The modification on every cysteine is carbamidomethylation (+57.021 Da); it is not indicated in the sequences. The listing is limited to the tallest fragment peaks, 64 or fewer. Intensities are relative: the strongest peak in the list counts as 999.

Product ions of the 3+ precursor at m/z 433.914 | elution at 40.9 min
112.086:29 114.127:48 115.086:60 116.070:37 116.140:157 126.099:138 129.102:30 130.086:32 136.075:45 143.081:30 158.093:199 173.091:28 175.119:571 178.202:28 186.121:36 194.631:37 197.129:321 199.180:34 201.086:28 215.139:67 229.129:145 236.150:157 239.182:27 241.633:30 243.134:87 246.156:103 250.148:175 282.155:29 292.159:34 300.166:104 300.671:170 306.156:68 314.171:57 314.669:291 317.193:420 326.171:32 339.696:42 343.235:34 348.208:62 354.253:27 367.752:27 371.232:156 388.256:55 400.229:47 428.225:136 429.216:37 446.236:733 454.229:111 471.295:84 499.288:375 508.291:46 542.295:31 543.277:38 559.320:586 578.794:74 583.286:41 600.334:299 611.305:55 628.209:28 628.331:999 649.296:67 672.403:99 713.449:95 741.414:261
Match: (me2)-GK(me2)EQELLEAAR, fairly high, 90%
Modifications: dimethylation on the N-terminus and dimethylation on K2
Elemental formula: C56H98N16O19
Monoisotopic mass: 1298.7194 Da
Backbone bonds with an ion: 8 of 10
Neutral mass: 1298.720 Da
Residues the ladder does not order: G1-E3
Peaks accounted for: imm R-17 = 112.09 | internal AA-28 = 115.09 | internal AA = 143.08 | y1-17 = 158.09 | internal EA-28 = 173.09 | y1 = 175.12 | b3^2 = 186.12 | internal EA = 201.09 | internal EL-28 = 215.14 | y2-17 = 229.13 | b4-17^2 = 241.63 | internal EL = 243.13 | y2 = 246.16 | b4^2 = 250.15 | y3-17 = 300.17 | b5-17^2 = 306.16 | internal LEA = 314.17 | b5^2 = 314.67 | y3 = 317.19 | a3 = 343.24 | b3 = 371.23 | y4-18 = 428.23 | y4 = 446.24 | a4 = 471.30 | b4 = 499.29 | y5-17 = 542.30 | internal K(me2)EQE = 543.28 | y5 = 559.32 | a5 = 600.33 | b5-17 = 611.31 | b5 = 628.33 | y6 = 672.40 | b6 = 741.41

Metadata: Source species: Mus musculus. Sample details: strain: C57BL/6; material: primary cortical neurons (embryonic, 7 days in vitro); medium: neurobasal medium with B27; extract: N-terminal peptide enrichment (TAILS); fraction: fraction 1. Digestion: trypsin. Spectra were acquired by HCD fragmentation; the instrument was LTQ Orbitrap.